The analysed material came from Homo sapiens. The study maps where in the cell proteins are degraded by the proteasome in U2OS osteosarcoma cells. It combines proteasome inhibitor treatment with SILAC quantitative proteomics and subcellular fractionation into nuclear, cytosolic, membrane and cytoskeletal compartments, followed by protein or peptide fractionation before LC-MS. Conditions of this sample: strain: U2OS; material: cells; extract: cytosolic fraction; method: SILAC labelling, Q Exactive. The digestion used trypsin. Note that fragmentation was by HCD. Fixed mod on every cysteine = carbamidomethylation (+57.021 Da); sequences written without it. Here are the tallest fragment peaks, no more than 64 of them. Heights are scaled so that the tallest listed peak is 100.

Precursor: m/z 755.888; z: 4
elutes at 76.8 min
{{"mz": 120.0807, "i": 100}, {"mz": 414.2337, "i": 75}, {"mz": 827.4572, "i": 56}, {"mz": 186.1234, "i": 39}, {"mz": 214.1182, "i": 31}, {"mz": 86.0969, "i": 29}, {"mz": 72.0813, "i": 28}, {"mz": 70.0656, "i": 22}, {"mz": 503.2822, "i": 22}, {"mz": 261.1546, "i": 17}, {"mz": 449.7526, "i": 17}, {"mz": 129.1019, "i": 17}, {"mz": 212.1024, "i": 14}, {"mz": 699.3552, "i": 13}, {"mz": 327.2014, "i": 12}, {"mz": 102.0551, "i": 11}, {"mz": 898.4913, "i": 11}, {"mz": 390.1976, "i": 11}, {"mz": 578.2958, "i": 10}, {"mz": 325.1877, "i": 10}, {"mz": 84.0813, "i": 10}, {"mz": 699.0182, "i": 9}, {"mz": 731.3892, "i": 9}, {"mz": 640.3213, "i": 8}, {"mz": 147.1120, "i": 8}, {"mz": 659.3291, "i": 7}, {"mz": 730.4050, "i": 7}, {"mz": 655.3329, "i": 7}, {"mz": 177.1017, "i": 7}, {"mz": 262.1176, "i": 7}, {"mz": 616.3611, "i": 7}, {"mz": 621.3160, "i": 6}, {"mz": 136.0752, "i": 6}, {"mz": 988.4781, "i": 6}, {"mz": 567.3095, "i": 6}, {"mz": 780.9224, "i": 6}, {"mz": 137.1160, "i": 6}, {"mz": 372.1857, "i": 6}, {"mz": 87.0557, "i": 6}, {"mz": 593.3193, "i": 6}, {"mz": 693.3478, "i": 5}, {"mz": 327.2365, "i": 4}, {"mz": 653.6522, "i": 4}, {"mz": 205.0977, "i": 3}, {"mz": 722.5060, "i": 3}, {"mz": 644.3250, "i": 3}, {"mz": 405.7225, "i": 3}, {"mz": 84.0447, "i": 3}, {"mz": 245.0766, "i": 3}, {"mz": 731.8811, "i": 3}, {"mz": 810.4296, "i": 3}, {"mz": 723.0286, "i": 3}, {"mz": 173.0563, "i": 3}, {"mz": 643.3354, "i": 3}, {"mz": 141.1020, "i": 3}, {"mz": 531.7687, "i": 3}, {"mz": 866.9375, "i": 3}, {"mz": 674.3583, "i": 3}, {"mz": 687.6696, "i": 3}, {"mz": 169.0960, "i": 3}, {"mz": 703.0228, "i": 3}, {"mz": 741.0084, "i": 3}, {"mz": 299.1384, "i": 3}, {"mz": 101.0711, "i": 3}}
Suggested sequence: NVIKEKYGKDATNVGDEGGFAPNILENK
ID confidence: very strong, 99%
Mods: none; Elemental formula: C132H210N36O45; Calculated mass: 3019.5251 Da; Bonds covered: 17 of 27; Protein: Alpha-enolase (ENO1, P06733); Location: 194-221; Measured neutral mass: 3019.523 Da
Annotated peaks:
70.0656  immonium P
72.0813  immonium V
84.0447  immonium E-H2O
84.0813  immonium K-NH3
86.0969  immonium L/I
87.0557  a1
102.0551  immonium E
120.0807  immonium F
129.1019  y1-H2O
136.0752  immonium Y
141.1020  internal AP-CO
147.1120  y1
169.0960  internal AP
173.0563  internal GD
177.1017  internal GF-CO
186.1234  a2
205.0977  internal GF
212.1024  internal PN
214.1182  b2
245.0766  internal DE
261.1546  y2
262.1176  internal GGF
325.1877  internal PNI
327.2014  b3
372.1857  y3-H2O
390.1976  y3
405.7225  y7-NH3++
414.2337  y7++
449.7526  y8++
503.2822  y4
567.3095  b5-NH3
578.2958  b16+++
616.3611  y5
621.3160  b17+++
640.3213  b18+++
659.3291  b19+++
674.3583  b12++
693.3478  y13-H2O++
730.4050  y6
731.3892  b13++
780.9224  b14++
810.4296  y7-NH3
827.4572  y7
866.9375  b16++
898.4913  y8
988.4781  b19++